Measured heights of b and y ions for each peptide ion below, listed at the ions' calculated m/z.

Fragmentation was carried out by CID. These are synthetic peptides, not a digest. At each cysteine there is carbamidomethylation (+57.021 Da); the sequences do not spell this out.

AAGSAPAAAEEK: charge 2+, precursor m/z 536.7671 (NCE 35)
200.103 2 b(3)
276.155 2 y(2)
287.135 5 b(4)
358.172 29 b(5)
393.703 2 y(8)++
405.198 3 y(3)
437.219 1 y(9)++
465.730 14 y(10)++
476.235 5 y(4)
501.249 4 y(11)++
547.272 3 y(5)
597.299 1 b(8)
618.309 3 y(6)
668.336 2 b(9)
715.362 100 y(7)
786.399 16 y(8)
797.379 2 b(10)
873.431 4 y(9)
926.421 1 b(11)
930.453 19 y(10)

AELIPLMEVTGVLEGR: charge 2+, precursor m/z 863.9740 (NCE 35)
314.171 9 b(3)
361.183 1 y(3)
427.255 11 b(4)
474.267 9 y(4)
573.336 2 y(5)
630.357 12 y(6)
637.392 2 b(6)
650.850 23 y(12)++
707.392 5 y(13)++
731.405 8 y(7)
763.934 4 y(14)++
768.432 3 b(7)
828.455 3 y(15)++
830.473 4 y(8)
897.475 2 b(8)
959.516 7 y(9)
996.543 6 b(9)
1090.556 5 y(10)
1097.591 8 b(10)
1154.613 3 b(11)
1253.681 7 b(12)
1300.693 100 y(12)
1366.765 4 b(13)
1413.777 3 y(13)
1495.808 3 b(14)

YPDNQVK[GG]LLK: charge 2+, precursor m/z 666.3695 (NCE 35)
260.197 6 y(2)
261.123 3 b(2)
357.747 3 y(5)++
373.281 10 y(3)
376.150 5 b(3)
478.798 3 y(7)++
480.233 1 b(7)++
490.193 4 b(4)
536.311 9 y(8)++
536.775 2 b(8)++
584.838 100 y(9)++
593.317 2 b(9)++
615.419 21 y(4)
618.252 6 b(5)
714.487 17 y(5)
717.320 8 b(6)
842.546 9 y(6)
956.589 15 y(7)
959.458 11 b(7)
1071.616 19 y(8)
1072.542 14 b(8)
1168.668 5 y(9)
1185.626 17 b(9)

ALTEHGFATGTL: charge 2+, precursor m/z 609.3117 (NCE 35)
185.128 2 b(2)
233.150 8 y(2)
290.171 15 y(3)
391.219 24 y(4)
415.219 2 b(4)
462.256 24 y(5)
464.730 6 b(9)++
466.727 3 y(9)++
493.241 15 b(10)++
517.251 27 y(10)++
543.764 100 b(11)++
552.278 15 b(5)
573.793 11 y(11)++
666.346 3 y(7)
756.367 40 b(7)
803.405 5 y(8)
827.405 82 b(8)
928.452 68 b(9)
932.447 3 y(9)
985.474 24 b(10)
1033.495 18 y(10)
1086.521 18 b(11)

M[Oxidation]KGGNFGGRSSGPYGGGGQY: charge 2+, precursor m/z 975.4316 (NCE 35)
276.138 1 b(2)
333.159 1 b(3)
367.161 2 y(3)
424.183 1 y(4)
481.204 5 y(5)
504.223 3 b(5)
538.226 17 y(6)
650.289 1 y(14)++
651.292 7 b(6)
701.289 6 y(7)
706.822 4 b(14)++
708.313 4 b(7)
723.823 2 y(15)++
735.333 5 b(15)++
763.844 9 b(16)++
765.335 4 b(8)
780.845 4 y(16)++
792.355 13 b(17)++
798.342 34 y(8)
809.356 4 y(17)++
820.865 14 b(18)++
837.866 18 y(18)++
855.363 36 y(9)
884.895 100 b(19)++
901.914 17 y(19)++
921.436 47 b(9)
942.395 19 y(10)
1008.468 9 b(10)
1029.427 11 y(11)
1095.500 16 b(11)
1152.521 21 b(12)
1185.528 10 y(12)
1242.550 19 y(13)
1299.571 58 y(14)
1412.638 33 b(14)
1446.640 22 y(15)
1469.659 12 b(15)
1526.681 2 b(16)
1560.683 7 y(16)
1617.704 14 y(17)
1640.723 2 b(18)
1674.725 51 y(18)

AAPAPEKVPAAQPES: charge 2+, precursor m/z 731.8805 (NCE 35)
240.134 1 b(3)
311.171 5 b(4)
332.145 37 y(3)
333.184 3 b(7)++
460.204 5 y(4)
531.241 1 y(5)
566.311 4 b(12)++
576.798 20 y(11)++
614.838 2 b(13)++
660.843 100 y(13)++
665.362 2 b(7)
679.359 10 b(14)++
699.331 31 y(7)
764.430 26 b(8)
798.399 2 y(8)
861.483 2 b(9)
926.494 1 y(9)
932.520 5 b(10)
1003.557 14 b(11)
1131.616 71 b(12)
1152.589 23 y(11)

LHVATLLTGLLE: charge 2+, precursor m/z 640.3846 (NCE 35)
251.150 1 b(2)
261.145 32 y(2)
350.219 2 b(3)
374.229 2 y(3)
374.739 1 b(7)++
421.256 3 b(4)
425.263 1 b(8)++
431.250 8 y(4)
453.774 9 b(9)++
510.316 56 b(10)++
522.303 7 b(5)
532.298 27 y(5)
566.858 89 b(11)++
583.843 6 y(11)++
748.472 32 b(7)
758.466 6 y(7)
849.519 19 b(8)
859.513 3 y(8)
906.541 15 b(9)
930.551 2 y(9)
1019.625 100 b(10)
1029.619 2 y(10)
1132.709 15 b(11)